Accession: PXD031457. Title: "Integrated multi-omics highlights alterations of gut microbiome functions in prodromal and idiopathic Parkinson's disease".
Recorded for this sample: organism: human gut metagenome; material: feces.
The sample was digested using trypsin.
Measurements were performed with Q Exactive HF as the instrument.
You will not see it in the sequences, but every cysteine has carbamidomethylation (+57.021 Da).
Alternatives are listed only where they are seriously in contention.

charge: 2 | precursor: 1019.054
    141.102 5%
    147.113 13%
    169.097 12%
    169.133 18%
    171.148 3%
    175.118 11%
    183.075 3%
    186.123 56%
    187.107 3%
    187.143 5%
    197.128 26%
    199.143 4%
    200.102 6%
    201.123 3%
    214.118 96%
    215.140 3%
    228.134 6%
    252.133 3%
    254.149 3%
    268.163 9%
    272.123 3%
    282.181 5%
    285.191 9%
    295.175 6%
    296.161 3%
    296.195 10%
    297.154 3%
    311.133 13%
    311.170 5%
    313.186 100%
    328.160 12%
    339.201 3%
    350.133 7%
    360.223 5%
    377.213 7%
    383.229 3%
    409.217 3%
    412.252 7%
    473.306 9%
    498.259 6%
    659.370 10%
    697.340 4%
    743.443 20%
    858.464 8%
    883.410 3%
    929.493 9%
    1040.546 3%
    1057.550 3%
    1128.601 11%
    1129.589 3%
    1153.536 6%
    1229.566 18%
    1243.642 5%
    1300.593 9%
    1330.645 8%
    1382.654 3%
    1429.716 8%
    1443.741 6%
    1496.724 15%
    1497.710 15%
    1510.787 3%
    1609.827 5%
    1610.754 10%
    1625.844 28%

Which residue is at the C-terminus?
Lysine (K)

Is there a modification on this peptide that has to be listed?
Yes. On the peptide: deamidation on N13.

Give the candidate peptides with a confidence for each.
NVVVPVVSDAQAN[Deamidated]GNVLNVK, probability 98%

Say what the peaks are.
y1 = 147.113; int. VS-18 = 169.097; int. VP-28 = 169.133; int. VV-28 = 171.148; a2 = 186.123; int. VS = 187.107; int. VP = 197.128; int. VV = 199.143; int. AQ = 200.102; b2 = 214.118; int. LN = 228.134; a3 = 285.191; b3-18 = 295.175; b3-17 = 296.161; int. VVP = 296.195; b3 = 313.186; y3 = 360.223; int. PVVS = 383.229; b4 = 412.252; y4 = 473.306; y7 = 743.443; y8 = 858.464; y9 = 929.493; y10-17 = 1040.546; y10 = 1057.550; y11 = 1128.601; y12 = 1243.642; y13 = 1330.645; y14 = 1429.716; y15-18 = 1510.787; y16 = 1625.844

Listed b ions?
b2, b3 and b4.

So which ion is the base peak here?
The signal at m/z 313.186 is annotated b3: the first 3 residues (NVV), charge 1+.